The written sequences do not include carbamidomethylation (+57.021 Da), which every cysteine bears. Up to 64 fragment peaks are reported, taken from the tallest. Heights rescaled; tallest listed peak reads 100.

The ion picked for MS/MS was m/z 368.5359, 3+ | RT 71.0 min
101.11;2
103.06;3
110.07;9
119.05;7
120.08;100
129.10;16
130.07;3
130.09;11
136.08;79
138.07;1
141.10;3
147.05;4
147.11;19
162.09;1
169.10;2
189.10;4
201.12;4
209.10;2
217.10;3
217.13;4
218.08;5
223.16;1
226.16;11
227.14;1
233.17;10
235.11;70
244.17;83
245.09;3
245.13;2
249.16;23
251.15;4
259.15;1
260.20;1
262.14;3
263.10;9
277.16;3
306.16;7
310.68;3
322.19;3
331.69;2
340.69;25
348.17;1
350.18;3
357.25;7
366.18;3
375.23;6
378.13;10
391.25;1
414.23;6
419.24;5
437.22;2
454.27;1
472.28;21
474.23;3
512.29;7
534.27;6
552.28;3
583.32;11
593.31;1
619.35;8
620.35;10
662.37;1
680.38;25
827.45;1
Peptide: YIFPAHLDK (99%)
Modified residues: none
Explained intensity: 57%
Protein: Flavin-containing monooxygenase 2 (FMO2, Q99518)
Location: 355-363
Protein's organism: Homo sapiens
Precursor neutral mass: 1102.586 Da
Residues the ladder does not order: Y1-I2
Marked peaks: imm(K) 101.11, imm(H) 110.07, imm(F) 120.08, y_1-H2O 129.10, y_1-NH3 130.09, imm(Y) 136.08, internal PA-CO 141.10, y_1 147.11, internal PA 169.10, internal AH 209.10, internal FP-CO 217.13, internal HL-CO 223.16, internal FP 245.13, a_2 249.16, internal HL 251.15, b_2-H2O 259.15, y_2 262.14, b_2 277.16, internal PAH 306.16, internal AHL 322.19, y_6-H2O++ 331.69, y_6++ 340.69, internal HLD 366.18, y_3 375.23, y_7++ 414.23, internal PAHL 419.24, internal AHLD 437.22, y_4 512.29, internal PAHLD 534.27, y_5 583.32, y_6-H2O 662.37, y_6 680.38, y_7 827.45

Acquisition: Organism of origin: Homo sapiens. Digest: trypsin. Which fragmentation method? HCD.